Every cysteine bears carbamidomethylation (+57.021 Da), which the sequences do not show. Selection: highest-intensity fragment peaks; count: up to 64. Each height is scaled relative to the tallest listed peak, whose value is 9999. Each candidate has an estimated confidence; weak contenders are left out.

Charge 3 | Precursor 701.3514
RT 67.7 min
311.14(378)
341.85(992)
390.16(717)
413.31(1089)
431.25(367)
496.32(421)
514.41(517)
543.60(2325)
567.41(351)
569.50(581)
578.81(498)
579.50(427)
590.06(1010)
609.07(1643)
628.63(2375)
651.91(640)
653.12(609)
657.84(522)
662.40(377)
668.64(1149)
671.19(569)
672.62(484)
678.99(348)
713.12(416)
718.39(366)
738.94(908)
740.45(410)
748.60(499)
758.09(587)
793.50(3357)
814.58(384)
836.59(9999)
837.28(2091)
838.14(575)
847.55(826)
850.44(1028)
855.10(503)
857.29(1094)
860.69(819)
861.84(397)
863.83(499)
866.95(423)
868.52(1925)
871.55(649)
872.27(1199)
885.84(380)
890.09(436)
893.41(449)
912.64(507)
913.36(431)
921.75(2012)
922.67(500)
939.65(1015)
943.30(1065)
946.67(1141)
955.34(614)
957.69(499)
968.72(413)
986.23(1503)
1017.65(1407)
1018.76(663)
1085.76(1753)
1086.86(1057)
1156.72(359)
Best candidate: MEEKAEEVAPKEELAAEAK - 0.99
PTMs: none
Theoretical neutral mass: 2101.0249 Da
Protein: Neurofilament medium polypeptide (NEFM, O77788)
Residues: 593-611
Observed mass: 2101.032 Da
Order taken from the database: K4-E6, P10-K11, E12-E17, A18-K19
Fragment ions: 543.60 -> y10^2+, 628.63 -> y12^2+, 718.39 -> b6, 847.55 -> b7, 857.29 -> y16^2+, 860.69 -> y8, 861.84 -> y8 13C, 921.75 -> y17^2+, 943.30 -> b17^2+, 946.67 -> b8, 986.23 -> y18^2+, 1017.65 -> b9, 1018.76 -> b9 13C, 1085.76 -> y10, 1086.86 -> y10 13C, 1156.72 -> y11

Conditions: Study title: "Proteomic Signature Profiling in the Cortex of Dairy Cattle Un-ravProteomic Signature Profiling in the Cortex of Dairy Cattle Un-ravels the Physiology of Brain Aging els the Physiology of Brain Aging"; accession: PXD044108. The sample material stems from Bos taurus. Sample conditions: material: brain cortex; health: healthy; treatment: adult (7-12 years). Enzymatic digestion was performed using trypsin. Setup: LTQ Orbitrap, CID. Fragment m/z values are accurate only to about 0.5.